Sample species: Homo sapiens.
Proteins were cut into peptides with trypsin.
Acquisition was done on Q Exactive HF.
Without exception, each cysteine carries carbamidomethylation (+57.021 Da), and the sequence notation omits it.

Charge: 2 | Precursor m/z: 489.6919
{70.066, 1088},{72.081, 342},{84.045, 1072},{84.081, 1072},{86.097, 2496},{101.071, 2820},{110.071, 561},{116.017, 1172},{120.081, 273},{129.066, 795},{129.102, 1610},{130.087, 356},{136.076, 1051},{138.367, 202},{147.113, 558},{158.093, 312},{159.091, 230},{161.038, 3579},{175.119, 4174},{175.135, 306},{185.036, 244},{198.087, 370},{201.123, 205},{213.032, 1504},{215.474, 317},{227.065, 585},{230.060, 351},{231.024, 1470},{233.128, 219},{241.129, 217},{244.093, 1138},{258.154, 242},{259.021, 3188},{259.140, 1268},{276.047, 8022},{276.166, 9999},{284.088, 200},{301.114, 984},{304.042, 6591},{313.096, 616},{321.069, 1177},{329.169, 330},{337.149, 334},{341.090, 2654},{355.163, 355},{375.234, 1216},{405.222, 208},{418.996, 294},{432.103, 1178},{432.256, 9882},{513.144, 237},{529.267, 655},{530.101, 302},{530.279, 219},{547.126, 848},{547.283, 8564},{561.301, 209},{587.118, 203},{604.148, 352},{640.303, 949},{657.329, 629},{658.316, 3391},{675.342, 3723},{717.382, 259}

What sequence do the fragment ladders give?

For precursor m/z 489.6919 and charge 2+: neutral mass 977.369 Da.

Here is the y series, read from the C-terminus and starting from water plus a proton (19.018):
y1 175.119: +156.101 = R
y2 276.166: +101.047 = T
y3 375.234: +99.068 = V
y4 432.256: +57.022 = G
y5 547.283: +115.027 = D
y6 658.316: +111.033 = Q(-17.03)
From the last y ion to the whole peptide (MH+): 320.06 = possibly C(+57.02) + C(+57.02)

Start at 1.007 (a proton) and follow the b series from the N-terminus:
b2 321.069: +320.062 = possibly C(+57.02) + C(+57.02)
b3 432.103: +111.034 = Q(-17.03)
b4 547.126: +115.023 = D
b5 604.148: +57.022 = G
From the final b ion to the whole peptide (MH+ minus water): 356.22 = an unresolved gap

The steps fix <gap 320.062>Q[-17.0265]DGVTR, where a mass stands for residues that they leave open.

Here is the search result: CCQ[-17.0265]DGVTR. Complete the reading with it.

Gap 320.062 -> C[+57.0215]C[+57.0215] (320.061)
Total: 977.370 Da calculated, 977.369 Da from the precursor.

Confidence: 90%
Fragment ions:
mz,ion
175.119,y1
276.166,y2
375.234,y3
432.256,y4
547.283,y5
658.316,y6
321.069,b2
432.103,b3
547.126,b4
604.148,b5
158.093,y1-NH3
258.154,y2-H2O
259.140,y2-NH3
529.267,y5-H2O
640.303,y6-H2O
530.101,b4-NH3
587.118,b5-NH3
201.123,internal-VT
227.065,internal-Q[-17.0265]D
284.088,internal-Q[-17.0265]DG
72.081,V immonium